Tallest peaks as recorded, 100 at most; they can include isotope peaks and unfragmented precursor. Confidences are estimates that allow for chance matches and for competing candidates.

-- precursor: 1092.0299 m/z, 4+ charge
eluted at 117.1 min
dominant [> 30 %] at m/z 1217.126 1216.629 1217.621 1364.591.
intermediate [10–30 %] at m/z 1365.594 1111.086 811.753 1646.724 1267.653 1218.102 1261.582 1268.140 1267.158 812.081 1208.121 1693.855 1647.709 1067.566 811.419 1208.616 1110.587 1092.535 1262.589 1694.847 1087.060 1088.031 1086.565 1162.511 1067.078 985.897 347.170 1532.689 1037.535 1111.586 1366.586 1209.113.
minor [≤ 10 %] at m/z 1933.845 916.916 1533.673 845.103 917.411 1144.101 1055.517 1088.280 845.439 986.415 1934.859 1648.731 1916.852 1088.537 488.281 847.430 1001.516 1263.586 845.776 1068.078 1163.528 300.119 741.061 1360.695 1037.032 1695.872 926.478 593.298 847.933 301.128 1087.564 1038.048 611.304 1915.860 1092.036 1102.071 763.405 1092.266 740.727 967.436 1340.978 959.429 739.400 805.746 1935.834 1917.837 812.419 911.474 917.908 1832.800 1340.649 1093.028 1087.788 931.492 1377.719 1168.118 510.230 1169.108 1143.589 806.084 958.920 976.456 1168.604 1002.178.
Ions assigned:
488.281  y(4)
763.405  y(6) +FQ
926.478  y(7) +Y
1055.517  y(8) +E
1693.855  y(15)
847.430  y(15)^2
911.474  y(16)^2 +K
1067.078  y(19)^2 +PTI
1110.587  y(20)^2 +S
740.727  y(20)^3
1168.118  y(21)^2 +D
1216.629  y(22)^2 +P
811.419  y(22)^3
1267.158  y(23)^2 +T
845.103  y(23)^3
347.170  b(3) +AFQ
510.230  b(4) +Y
976.456  b(8)
1162.511  b(10) +GE
1261.582  b(11) +V
1364.591  b(12) +C
1532.689  b(14) +PA
1646.724  b(15) +N
1832.800  b(16) +W
916.916  b(16)^2
1933.845  b(17) +T
967.436  b(17)^2
1102.071  y(20)-NH3^2
1208.121  y(22)-NH3^2
1915.860  b(17)-H2O
958.920  b(17)-NH3^2
1087.788  parent-NH3^4
300.119  internal-PDS
301.128  internal-NW
611.304  internal-PDSPTI
741.061  y(20)^3 M+1
811.753  y(22)^3 M+1
812.081  y(22)^3 M+2
812.419  y(22)^3 M+3
845.439  y(23)^3 M+1
845.776  y(23)^3 M+2
847.933  y(15)^2 M+1
917.411  b(16)^2 M+1
917.908  b(16)^2 M+2
959.429  b(17)-NH3^2 M+1
1088.031  parent-NH3^4 M+1
1088.280  parent-NH3^4 M+2
1088.537  parent-NH3^4 M+3
1111.086  y(20)^2 M+1
1111.586  y(20)^2 M+2
1208.616  y(22)-NH3^2 M+1
1209.113  y(22)-NH3^2 M+2
1217.126  y(22)^2 M+1
1217.621  y(22)^2 M+2
1262.589  b(11) M+1
1263.586  b(11) M+2
1267.653  y(23)^2 M+1
1365.594  b(12) M+1
1366.586  b(12) M+2
1694.847  y(15) M+1
1916.852  b(17)-H2O M+1
1934.859  b(17) M+1
Assignment: AFQYVETHGEVCPANWTPDSPTIKPSPAASKEYFQKVNQ (firm, 99%)
Modified residues: none; Molecular formula: C197H290N50O61S; Calculated monoisotopic mass: 4364.0848 Da; Bonds covered: 19 of 38; Protein: Thioredoxin-dependent peroxide reductase, mitochondrial (PRDX3, P30048); Residues: 218-256; Organism: Homo sapiens; Neutral mass: 4364.090 Da; Order taken from the database: A1-Q3, V5-H8, G9-E10, P13-A14, P21-I23, P25-K31, F34-Q35, K36-Q39

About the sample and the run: Species listed for the study: Homo sapiens and Mus musculus. Proteins were subjected to digestion with trypsin. Source instrument: Q Exactive.